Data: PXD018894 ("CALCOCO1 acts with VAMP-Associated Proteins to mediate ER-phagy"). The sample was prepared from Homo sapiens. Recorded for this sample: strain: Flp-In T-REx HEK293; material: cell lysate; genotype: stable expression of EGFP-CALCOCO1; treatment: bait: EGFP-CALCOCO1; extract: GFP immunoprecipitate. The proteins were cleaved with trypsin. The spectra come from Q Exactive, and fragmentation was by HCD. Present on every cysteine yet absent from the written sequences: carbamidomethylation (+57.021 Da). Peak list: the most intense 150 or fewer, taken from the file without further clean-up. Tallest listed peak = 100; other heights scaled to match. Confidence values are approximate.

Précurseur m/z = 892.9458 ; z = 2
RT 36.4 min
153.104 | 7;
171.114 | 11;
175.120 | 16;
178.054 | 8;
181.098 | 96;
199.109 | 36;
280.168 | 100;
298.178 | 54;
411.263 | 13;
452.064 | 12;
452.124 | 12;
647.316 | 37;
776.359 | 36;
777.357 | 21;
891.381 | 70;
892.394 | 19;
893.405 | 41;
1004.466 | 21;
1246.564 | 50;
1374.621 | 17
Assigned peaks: 175.120 y1, 647.316 y5, 776.359 y6, 1004.466 y8, 1246.564 y10, 199.109 b2, 298.178 b3, 411.263 b4, 181.098 b2-H2O, 280.168 b3-H2O, 171.114 a2, 777.357 y6 iso1
Candidate peptides:
#1 (+26.02)-ATVLQNQLDESQQER - 90%
PTMs: an acetaldehyde adduct on the N-terminus
Monoisotopic mass: 1783.8701 Da
Error: +3.9 ppm
Explained intensity: 73%
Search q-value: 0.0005
Species: Homo sapiens